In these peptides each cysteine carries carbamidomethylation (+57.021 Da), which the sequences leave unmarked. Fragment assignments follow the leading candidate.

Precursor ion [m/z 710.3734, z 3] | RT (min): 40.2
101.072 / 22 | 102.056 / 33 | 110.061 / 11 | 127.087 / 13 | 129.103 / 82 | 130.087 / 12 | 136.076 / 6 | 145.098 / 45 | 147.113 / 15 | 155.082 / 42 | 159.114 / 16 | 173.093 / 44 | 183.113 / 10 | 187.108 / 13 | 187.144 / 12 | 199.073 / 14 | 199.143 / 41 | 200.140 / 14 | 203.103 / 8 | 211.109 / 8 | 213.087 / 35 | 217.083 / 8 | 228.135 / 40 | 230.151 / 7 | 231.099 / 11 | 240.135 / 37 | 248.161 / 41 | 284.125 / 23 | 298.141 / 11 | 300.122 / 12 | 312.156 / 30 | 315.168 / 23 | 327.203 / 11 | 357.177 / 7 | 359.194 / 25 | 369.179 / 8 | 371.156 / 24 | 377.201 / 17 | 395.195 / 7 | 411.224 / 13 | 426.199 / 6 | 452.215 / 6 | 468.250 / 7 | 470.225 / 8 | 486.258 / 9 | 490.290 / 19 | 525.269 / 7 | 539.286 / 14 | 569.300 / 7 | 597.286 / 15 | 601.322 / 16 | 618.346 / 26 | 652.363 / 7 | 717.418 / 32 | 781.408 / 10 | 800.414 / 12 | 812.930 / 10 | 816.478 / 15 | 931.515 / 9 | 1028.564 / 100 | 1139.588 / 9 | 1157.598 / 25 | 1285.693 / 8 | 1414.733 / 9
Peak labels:
- y1 +K, 147.113
- y2 +T, 248.161
- y3 +E, 377.201
- y4 +I, 490.290
- y5 +Q, 618.346
- y6 +V, 717.418
- y7 +V, 816.478
- y8 +D, 931.515
- y9 +P, 1028.564
- y10 +E, 1157.598
- y11 +K, 1285.693
- y12 +E, 1414.733
- b2 +AT, 173.093
- y1-H2O, 129.103
- y1-NH3, 130.087
- y2-H2O, 230.151
- y3-H2O, 359.194
- y5-NH3, 601.322
- y10-H2O, 1139.588
- y14-NH3(2+), 812.930
- b2-H2O, 155.082
- b3-H2O, 284.125
- b4-H2O, 371.156
- b5-H2O, 470.225
- a2, 145.098
- SV-CO internal, 159.114
- SV internal, 187.108
- ES-H2O internal, 199.073
- VV internal, 199.143
- VQ-CO internal, 200.140
- TE-CO internal, 203.103
- PD internal, 213.087
- ES internal, 217.083
- VQ internal, 228.135
- TE internal, 231.099
- PDV internal, 312.156
- SVQ internal, 315.168
- VQV internal, 327.203
- QVE internal, 357.177
- PDVV internal, 411.224
- VEKE internal, 486.258
- PDVVQ internal, 539.286
- PDVVQI internal, 652.363
- imm(Q), 101.072
- imm(E), 102.056
Putative peptide: ATESVQVEKEPDVVQIETK (confidence 99%)
Molecular formula: C91H153N23O35
Monoisotopic mass: 2128.0899 Da
Mass error: +4.0 ppm
Intensity explained: 83%
Bonds covered: 13 of 18
Order taken from the database: A1-T2, E3-V7

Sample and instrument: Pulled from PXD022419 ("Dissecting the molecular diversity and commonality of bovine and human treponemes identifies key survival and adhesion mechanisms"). enzyme=trypsin. Acquisition was done on Q Exactive.